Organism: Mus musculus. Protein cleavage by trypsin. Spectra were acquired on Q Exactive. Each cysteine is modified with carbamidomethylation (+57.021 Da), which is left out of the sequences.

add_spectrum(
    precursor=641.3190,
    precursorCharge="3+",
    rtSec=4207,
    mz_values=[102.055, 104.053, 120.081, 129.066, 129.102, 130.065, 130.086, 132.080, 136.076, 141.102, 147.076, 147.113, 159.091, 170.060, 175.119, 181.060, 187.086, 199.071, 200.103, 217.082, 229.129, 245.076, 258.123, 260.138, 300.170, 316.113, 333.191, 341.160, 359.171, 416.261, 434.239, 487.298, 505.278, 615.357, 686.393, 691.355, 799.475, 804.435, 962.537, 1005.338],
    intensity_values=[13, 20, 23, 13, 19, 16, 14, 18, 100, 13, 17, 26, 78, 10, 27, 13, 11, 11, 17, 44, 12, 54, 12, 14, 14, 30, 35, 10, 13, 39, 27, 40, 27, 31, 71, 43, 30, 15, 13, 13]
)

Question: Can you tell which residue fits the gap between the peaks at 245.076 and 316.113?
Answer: A residue mass of 71.037, that of alanine (A), matches the observed gap of 71.037.

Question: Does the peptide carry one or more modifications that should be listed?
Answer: No modification to report.

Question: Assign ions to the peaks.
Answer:
102.055	imm E
104.053	imm M
129.066	internal AG
136.076	imm Y
175.119	y1
200.103	internal AQ
217.082	a2
229.129	y2-NH3
245.076	b2
316.113	b3
416.261	y4
487.298	y5
615.357	y6
686.393	y7
799.475	y8
962.537	y9

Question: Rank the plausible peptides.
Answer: DEAANGLMASYLAQAGLAR, 99%

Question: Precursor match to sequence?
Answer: We calculate m/z 641.3194, so the error is -0.6 ppm.

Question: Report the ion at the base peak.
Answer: The signal at m/z 136.076 is annotated imm Y: the immonium ion of tyrosine.